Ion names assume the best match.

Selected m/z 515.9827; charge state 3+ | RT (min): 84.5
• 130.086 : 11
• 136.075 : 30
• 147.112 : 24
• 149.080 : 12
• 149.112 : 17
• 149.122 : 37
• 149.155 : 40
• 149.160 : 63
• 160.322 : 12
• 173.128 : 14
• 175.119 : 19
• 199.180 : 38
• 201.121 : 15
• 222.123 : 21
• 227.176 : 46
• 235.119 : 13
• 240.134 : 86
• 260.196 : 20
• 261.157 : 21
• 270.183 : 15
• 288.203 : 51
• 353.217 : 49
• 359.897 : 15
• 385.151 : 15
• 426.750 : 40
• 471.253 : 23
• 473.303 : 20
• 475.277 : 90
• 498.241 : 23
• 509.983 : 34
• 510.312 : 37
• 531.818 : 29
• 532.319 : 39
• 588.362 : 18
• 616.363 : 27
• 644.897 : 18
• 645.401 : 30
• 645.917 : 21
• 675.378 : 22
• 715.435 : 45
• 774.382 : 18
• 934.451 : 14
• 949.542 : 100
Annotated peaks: 147.112 [y(1)+ +K], 260.196 [y(2)+ +L], 616.363 [y(5)+ +DIQ], 715.435 [y(6)+ +V], 426.750 [y(7)++ +H], 949.542 [y(8)+ +P], 475.277 [y(8)++], 531.818 [y(9)++ +L], 588.362 [y(10)++ +I], 644.897 [y(11)++ +L], 130.086 [y(1)-NH3+], 240.134 [b(2)-H2O+], 353.217 [b(3)-H2O+], 509.983 [prec-H2O+++], 510.312 [prec-NH3+++], 199.180 [internal-LI-CO], 227.176 [internal-LI], 235.119 [internal-PH]
Interpretation: EKLILPHVDIQLK
Confidence: 0.99
Other contenders: -
Molecular formula: C72H124N18O19
Theoretical neutral mass: 1544.9290 Da
Intensity explained: 54%
Cleavages seen: 9 of 12
From protein: Isocitrate dehydrogenase [NADP], mitochondrial (IDH2, P48735)
Taxon: Homo sapiens
Measured neutral mass: 1544.926 Da
Order not fixed by the main ion series: E1-K2, D9-Q11

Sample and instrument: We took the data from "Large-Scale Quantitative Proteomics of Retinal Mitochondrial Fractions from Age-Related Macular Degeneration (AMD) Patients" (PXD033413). The sample under study is from Homo sapiens. The protease used was trypsin. The mass spectrometer used for acquisition was Orbitrap Fusion Lumos.